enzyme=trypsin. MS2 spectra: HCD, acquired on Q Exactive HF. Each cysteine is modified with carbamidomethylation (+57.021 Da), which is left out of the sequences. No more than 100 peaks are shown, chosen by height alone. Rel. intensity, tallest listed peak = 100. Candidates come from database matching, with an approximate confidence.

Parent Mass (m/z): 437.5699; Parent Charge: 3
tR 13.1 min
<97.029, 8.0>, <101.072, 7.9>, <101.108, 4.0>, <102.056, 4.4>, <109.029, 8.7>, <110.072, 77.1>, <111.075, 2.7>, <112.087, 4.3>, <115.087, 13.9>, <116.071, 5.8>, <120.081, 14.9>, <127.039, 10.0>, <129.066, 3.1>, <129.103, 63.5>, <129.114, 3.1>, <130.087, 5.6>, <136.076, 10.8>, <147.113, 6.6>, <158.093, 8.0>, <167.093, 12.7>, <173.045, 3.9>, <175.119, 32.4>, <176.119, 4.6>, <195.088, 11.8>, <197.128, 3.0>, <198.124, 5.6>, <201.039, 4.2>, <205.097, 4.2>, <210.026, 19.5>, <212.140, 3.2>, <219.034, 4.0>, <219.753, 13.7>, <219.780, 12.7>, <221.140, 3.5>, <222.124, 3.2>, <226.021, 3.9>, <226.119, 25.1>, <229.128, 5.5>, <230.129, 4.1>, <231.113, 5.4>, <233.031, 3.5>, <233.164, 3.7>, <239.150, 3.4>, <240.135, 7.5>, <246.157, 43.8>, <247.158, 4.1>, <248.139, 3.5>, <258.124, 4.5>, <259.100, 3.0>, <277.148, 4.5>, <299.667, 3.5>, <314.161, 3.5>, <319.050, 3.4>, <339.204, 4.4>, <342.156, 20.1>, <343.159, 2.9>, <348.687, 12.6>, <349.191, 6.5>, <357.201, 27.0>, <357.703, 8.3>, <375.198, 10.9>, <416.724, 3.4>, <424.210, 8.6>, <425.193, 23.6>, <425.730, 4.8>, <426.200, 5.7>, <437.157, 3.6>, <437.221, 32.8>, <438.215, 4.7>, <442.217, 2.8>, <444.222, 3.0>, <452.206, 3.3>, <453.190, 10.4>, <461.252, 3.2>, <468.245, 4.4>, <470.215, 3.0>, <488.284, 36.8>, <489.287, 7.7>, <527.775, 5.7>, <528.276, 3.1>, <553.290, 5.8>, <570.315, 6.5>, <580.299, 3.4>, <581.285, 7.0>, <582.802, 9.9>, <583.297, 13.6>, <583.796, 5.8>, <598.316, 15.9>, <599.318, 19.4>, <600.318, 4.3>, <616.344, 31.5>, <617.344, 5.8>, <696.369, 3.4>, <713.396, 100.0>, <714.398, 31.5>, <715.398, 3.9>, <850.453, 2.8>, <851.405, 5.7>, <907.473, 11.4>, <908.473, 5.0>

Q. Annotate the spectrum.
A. 713.40 = y6, 110.07 = imm. H, 246.16 = y2, 488.28 = y4, 175.12 = y1, 616.34 = y5, 714.40 = y6 iso1, 357.20 = y6^2, 226.12 = PQ internal, 342.16 = FGH internal, 599.32 = y5-17, 598.32 = b5, 120.08 = imm. F, 583.30 = y10-17^2, 167.09 = GH-28 internal, 348.69 = y6-17^2, 195.09 = GH internal, 907.47 = y8, 375.20 = y3, 582.80 = y10-18^2, 357.70 = y6^2 iso1, 158.09 = y1-17, 101.07 = imm. Q, 489.29 = y4 iso1, 240.14 = b2-17, 581.29 = b5-17, 570.32 = a5, 349.19 = y6-17^2 iso1, 617.34 = y5 iso1, 583.80 = y10-17^2 iso1, 527.78 = y9^2, 198.12 = PQ-28 internal, 229.13 = y2-17, 908.47 = y8 iso1, 425.73 = y7^2, 102.06 = imm. E, 468.25 = PQIE internal, 339.20 = PQI internal, 112.09 = imm. R-17, 600.32 = y5-17 iso1, 205.10 = FG internal, 247.16 = y2 iso1, 101.11 = a1, 715.40 = y6 iso2, 299.67 = y5-18^2, 580.30 = b5-18, 239.15 = b2-18, 696.37 = y6-17, 416.72 = y7-18^2, 461.25 = b4, 222.12 = b4-18^2, 528.28 = y9^2 iso1, 129.11 = imm. R, 444.22 = b4-17, 470.22 = QFGH internal, 343.16 = FGH internal iso1, 850.45 = y7, 111.08 = imm. H iso1

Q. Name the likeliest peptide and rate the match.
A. {"KQFGHPQIEAR": "very strong"}

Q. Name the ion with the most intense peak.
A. m/z 713.396 is due to y6, that is, the last 6 residues (PQIEAR), charge 1+.

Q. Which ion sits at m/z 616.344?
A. m/z 616.344 represents y5, namely the last 5 residues (QIEAR), charge 1+.

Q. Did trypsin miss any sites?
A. 1; cleavage was missed after K1.